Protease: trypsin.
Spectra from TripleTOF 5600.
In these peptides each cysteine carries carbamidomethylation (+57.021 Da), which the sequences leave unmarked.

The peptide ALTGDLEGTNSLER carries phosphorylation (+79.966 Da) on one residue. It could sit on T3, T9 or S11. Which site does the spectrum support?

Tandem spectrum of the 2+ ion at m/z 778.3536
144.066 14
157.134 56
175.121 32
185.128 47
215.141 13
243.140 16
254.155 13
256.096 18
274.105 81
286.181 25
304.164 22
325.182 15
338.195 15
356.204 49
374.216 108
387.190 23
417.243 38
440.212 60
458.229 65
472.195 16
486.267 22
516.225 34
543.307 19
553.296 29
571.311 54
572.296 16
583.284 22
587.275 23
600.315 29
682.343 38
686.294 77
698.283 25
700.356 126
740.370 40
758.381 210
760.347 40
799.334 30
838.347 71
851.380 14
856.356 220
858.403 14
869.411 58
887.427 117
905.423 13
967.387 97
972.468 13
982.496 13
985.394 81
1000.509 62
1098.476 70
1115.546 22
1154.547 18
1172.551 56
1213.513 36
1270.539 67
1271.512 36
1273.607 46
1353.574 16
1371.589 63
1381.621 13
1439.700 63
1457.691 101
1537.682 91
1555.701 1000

The answer is S11, corresponding to ALTGDLEGTNS(ph)LER. When tested against y5+ at 698.283, b9+ at 858.403 and b10+ at 972.468, the placement at S11 holds and the placement at T9 does not. Supporting ion data: b7+ at 700.356, y7+ at 856.356 and y8+ at 985.394. Fit: S11, not T3.

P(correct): 99%
Peak labels: 157.13 a2+; 175.12 y1+; 185.13 b2+; 215.14 LT internal; 274.11 TGD internal; 286.18 b3+; 304.16 y2+; 325.18 b4-H2O+; 387.19 LTGD internal; 417.24 y3+; 440.21 b5-H2O+; 458.23 b5+; 486.27 y4-H3PO4+; 553.30 b6-H2O+; 571.31 b6+; 600.32 y5-H3PO4+; 682.34 b7-H2O+; 686.29 y12++; 698.28 y5+; 700.36 b7+; 758.38 y7-H3PO4+; 799.33 y6+; 838.35 y7-H2O+; 856.36 y7+; 858.40 b9+; 887.43 y8-H3PO4+; 967.39 y8-H2O+; 972.47 b10+; 985.39 y8+; 1000.51 y9-H3PO4+; 1098.48 y9+; 1115.55 y10-H3PO4+; 1154.55 b12-H3PO4+; 1172.55 y11-H3PO4+; 1213.51 y10+; 1270.54 y11+; 1273.61 y12-H3PO4+; 1353.57 y12-H2O+; 1371.59 y12+; 1555.70 p+